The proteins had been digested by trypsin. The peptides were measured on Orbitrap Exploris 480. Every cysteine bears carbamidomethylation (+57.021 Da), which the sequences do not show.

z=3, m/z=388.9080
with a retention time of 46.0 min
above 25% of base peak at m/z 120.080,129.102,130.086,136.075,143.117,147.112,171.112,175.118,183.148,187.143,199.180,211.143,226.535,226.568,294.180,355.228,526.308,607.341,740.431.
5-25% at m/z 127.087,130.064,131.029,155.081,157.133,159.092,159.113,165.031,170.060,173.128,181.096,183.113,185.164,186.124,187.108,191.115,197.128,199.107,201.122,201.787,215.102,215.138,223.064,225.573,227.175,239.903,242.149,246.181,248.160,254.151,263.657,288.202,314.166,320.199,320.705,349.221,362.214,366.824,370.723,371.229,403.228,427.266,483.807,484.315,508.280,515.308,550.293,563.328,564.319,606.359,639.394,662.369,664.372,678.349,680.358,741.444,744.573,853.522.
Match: TPLLTIHTIR (99%)
Modified residues: none | Molecular formula: C53H93N15O14 | Calculated mass: 1163.7026 Da | Explained intensity: 22% | Cleavages seen: 7 of 9 | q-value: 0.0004 | Measured neutral mass: 1163.702 Da | Residues the ladder does not order: T1-P2, H7-T8
Fragment annotation: y1 at 175.118, a2 at 171.112, y4 at 526.308, b3-18 at 294.180, y7^2 at 427.266, y2 at 288.202, y7 at 853.522, y5 at 639.394, y4^2 at 263.657, y6^2 at 370.723, y5^2 at 320.199, y8^2 at 483.807, y3-18^2 at 186.124, b2 at 199.107, b2-18 at 181.096, y6-17^2 at 362.214